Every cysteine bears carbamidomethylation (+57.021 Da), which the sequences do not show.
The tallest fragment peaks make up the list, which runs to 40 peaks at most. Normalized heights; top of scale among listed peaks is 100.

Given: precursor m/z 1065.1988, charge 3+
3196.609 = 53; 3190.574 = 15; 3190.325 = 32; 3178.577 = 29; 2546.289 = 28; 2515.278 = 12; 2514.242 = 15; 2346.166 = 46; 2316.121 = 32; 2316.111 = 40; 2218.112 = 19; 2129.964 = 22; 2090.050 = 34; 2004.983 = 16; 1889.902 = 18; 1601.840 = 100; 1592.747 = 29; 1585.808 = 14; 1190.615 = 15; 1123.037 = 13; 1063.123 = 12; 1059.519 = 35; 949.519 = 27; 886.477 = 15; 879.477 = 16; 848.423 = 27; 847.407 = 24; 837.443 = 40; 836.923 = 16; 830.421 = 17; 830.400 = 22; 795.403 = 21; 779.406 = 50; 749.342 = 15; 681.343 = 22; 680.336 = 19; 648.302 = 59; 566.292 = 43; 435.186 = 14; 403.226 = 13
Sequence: DGYVNVTVQQGSSSVAPEAIQNAVVNYAQGK
Match confidence: confident, 99%
Modifications: none
Formula: C137H217N39O49
Mass error: +1.8 ppm
Matched intensity: 63%
Protein: Baseplate protein J-like barrel domain-containing protein (A0A6M4B7M4)
Location: 312-342
Precursor neutral mass: 3192.575 Da
Termini: one end was not made by the enzyme
Stretches of unproven order: D1-V4, N5-V6, G11-S14, P17-A19, I20-N22, A28-K31
Peaks accounted for: y4 = 403.226, b4 = 435.186, y5 = 566.292, b6 = 648.302, y6 = 680.336, b7 = 749.342, y7 = 779.406, b8-H2O = 830.400, y16²⁺ = 836.923, b8 = 848.423, y17²⁺ = 886.477, y9 = 949.519, precursor-NH3³⁺ = 1059.519, b16 = 1592.747, y15 = 1601.840, b19 = 1889.902, y21 = 2090.050, y22 = 2218.112, b23 = 2316.111, y23 = 2346.166, b25 = 2514.242, y25 = 2546.289

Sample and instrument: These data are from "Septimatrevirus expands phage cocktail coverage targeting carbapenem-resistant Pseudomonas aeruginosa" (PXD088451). Protease for the digest: trypsin. Spectrometer: timsTOF HT.